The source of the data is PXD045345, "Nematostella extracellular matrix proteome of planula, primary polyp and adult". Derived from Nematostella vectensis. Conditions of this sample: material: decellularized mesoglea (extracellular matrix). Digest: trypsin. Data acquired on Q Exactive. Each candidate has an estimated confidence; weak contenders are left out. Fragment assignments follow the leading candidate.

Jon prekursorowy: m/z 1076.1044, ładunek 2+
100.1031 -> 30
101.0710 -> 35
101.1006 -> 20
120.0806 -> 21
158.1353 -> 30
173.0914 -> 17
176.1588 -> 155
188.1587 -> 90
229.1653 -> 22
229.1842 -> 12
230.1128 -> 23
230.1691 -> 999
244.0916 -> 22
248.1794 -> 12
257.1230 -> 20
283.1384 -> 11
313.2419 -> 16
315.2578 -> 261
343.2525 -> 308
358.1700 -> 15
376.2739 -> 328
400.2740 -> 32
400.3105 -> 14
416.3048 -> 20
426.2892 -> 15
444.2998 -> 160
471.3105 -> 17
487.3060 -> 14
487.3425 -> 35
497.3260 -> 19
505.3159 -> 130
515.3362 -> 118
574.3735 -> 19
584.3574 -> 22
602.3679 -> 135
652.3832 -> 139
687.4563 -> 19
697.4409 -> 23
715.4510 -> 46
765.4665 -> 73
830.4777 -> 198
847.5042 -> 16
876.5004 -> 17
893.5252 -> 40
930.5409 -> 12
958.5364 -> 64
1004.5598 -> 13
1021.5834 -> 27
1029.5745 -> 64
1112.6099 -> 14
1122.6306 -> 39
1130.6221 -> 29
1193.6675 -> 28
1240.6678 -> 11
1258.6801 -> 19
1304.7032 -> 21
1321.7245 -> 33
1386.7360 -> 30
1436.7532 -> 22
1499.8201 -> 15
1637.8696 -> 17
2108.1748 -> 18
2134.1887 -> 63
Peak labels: imm Q = 101.0710; imm F = 120.0806; int(TA) = 173.0914; int(TQ) = 230.1128; whole tag = 230.1691; int(DQ) = 244.0916; int(QQ) = 257.1230; a1 = 315.2578; b1 = 343.2525; int(TQQ) = 358.1700; y1 = 376.2739; a2 = 416.3048; b2-H2O = 426.2892; b2 = 444.2998; y2-H2O = 487.3060; a3 = 487.3425; b3-H2O = 497.3260; y2 = 505.3159; b3 = 515.3362; a4 = 574.3735; b4-H2O = 584.3574; b4 = 602.3679; y3 = 652.3832; a5 = 687.4563; b5-H2O = 697.4409; b5 = 715.4510; y4 = 765.4665; b6 = 830.4777; y5-NH3 = 876.5004; y5 = 893.5252; a7 = 930.5409; b7 = 958.5364; y6-NH3 = 1004.5598; y6 = 1021.5834; b8 = 1029.5745; b9-H2O = 1112.6099; y7 = 1122.6306; b9 = 1130.6221; y8 = 1193.6675; b10-H2O = 1240.6678; b10 = 1258.6801; y9-NH3 = 1304.7032; y9 = 1321.7245; b11 = 1386.7360; y10 = 1436.7532; b12 = 1499.8201
Assignment: [TMT6plex]-ITASLDQATQQLFEK[TMT6plex] (firm, 99%)
Elemental formula: C90[13C]8H161N21[15N]2O30 | Explained intensity: 87% | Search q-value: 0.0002 | Source protein: Uncharacterized protein (NEMVEDRAFT_v1g63023, A7RM94) | Location: 56-70 | Species: Nematostella vectensis | Order not fixed by the main ion series: none